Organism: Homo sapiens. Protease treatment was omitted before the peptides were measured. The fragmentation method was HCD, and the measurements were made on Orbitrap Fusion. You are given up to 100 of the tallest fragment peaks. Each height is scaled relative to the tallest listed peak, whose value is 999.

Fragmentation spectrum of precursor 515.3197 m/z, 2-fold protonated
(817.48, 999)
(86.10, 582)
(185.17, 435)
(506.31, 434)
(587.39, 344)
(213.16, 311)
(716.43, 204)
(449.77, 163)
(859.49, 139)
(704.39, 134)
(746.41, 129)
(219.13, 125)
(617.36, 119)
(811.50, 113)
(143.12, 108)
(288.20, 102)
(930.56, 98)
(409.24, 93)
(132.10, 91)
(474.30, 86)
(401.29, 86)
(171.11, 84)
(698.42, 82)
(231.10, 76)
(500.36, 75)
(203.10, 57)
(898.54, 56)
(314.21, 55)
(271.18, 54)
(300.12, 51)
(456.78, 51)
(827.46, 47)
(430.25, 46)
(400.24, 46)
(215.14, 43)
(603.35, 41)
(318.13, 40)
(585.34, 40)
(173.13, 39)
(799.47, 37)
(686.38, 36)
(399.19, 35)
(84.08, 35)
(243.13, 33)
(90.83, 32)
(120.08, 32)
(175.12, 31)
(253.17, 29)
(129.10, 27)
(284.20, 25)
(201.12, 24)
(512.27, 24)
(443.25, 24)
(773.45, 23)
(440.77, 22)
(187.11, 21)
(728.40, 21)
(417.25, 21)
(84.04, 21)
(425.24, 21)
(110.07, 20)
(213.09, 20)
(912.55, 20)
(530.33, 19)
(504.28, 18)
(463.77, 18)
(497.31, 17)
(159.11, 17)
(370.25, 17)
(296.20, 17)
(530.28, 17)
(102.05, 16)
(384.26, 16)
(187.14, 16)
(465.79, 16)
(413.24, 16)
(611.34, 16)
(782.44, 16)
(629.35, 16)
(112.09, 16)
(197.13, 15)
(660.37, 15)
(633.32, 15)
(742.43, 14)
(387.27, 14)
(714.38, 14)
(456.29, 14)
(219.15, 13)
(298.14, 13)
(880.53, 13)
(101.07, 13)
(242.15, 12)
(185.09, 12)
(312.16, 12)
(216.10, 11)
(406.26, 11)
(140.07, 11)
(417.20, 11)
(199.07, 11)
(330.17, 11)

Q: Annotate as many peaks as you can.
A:
ion	m/z
y(1)	132.10
y(2)	288.20
y(3)	401.29
y(4)	500.36
y(5)	587.39
y(6)	716.43
y(7)	817.48
y(7) 2+	409.24
y(8)	930.56
y(8) 2+	465.79
b(2)	213.16
b(3)	314.21
b(4)	443.25
b(5)	530.28
b(6)	629.35
b(7)	742.43
b(8)	898.54
b(8) 2+	449.77
y(2)-NH3	271.18
y(3)-NH3	384.26
y(6)-H2O	698.42
y(7)-H2O	799.47
y(7)-H2O 2+	400.24
y(8)-H2O	912.55
y(8)-H2O 2+	456.78
b(3)-H2O	296.20
b(4)-H2O	425.24
b(5)-H2O	512.27
b(6)-H2O	611.34
b(8)-H2O	880.53
b(8)-H2O 2+	440.77
a(2)	185.17
p-H2O 2+	506.31
internal-SV-CO	159.11
internal-SV	187.11
internal-LT-CO	187.14
internal-LT-H2O	197.13
internal-TE-CO	203.10
internal-TE-H2O	213.09
internal-LT	215.14
internal-TE	231.10
internal-TES-H2O	300.12
internal-TES	318.13
internal-TESV	417.20
internal-SVIR	456.29
imm(E-H2O)	84.04
imm(L/I)	86.10
imm(E)	102.05
imm(R-NH3)	112.09

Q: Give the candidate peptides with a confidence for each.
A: VLTESVIRI [0.99]

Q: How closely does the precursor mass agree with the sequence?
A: The calculated value is m/z 515.3188, and the resulting error is +1.8 ppm.

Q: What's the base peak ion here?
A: Peak m/z 817.48 -> y(7): the last 7 residues (TESVIRI), charge 1+.

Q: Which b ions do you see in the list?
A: b2, b3, b4, b5, b6, b7 and b8.

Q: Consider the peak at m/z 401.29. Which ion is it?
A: Ion y(3) is the peak at m/z 401.29: the last 3 residues (IRI), charge 1+.